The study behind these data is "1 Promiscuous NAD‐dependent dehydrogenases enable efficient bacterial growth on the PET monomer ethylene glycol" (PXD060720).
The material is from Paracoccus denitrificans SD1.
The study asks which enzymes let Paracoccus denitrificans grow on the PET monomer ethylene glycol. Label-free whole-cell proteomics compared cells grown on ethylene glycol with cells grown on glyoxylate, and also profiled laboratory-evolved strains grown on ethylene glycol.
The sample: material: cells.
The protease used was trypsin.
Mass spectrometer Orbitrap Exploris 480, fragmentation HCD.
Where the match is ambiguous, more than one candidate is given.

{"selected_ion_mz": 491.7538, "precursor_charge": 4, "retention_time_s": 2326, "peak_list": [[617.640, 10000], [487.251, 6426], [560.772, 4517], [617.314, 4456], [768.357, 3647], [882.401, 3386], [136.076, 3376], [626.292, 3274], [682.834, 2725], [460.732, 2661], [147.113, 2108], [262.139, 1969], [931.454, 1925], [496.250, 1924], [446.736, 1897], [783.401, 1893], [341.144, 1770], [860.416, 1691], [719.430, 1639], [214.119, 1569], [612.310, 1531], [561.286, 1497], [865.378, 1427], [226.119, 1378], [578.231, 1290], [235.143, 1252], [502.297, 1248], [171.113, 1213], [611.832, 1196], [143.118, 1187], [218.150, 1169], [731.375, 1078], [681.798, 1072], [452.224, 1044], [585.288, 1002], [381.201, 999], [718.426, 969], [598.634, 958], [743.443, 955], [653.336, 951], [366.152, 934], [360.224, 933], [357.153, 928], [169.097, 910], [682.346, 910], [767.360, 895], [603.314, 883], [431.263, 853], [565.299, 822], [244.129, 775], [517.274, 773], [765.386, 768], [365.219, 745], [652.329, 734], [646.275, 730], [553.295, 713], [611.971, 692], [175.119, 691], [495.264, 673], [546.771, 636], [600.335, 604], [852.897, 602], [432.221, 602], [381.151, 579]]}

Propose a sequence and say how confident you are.
LGLRPEETHAEMLPQDK [99%]

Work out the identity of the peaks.
617.640 y16+++, 487.251 y4+, 617.314 b11++, 682.834 b12++, 147.113 y1+, 262.139 y2+, 931.454 y8+, 341.144 int. PQD, 860.416 y7+, 171.113 b2+, 143.118 a2+, 731.375 y6+, 585.288 y10++, 598.634 y15+++, 244.129 y4++, 517.274 b9++, 600.335 y5+

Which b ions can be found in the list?
b2, b9, b11 and b12.

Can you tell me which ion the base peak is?
At m/z 617.640 the ion is y16+++, which denotes the last 16 residues (GLRPEETHAEMLPQDK), charge 3+.

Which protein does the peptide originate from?
Heavy metal translocating P-type ATPase (Pden_3297, A1B781), residues 487 to 503.

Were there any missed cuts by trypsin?
No site was missed.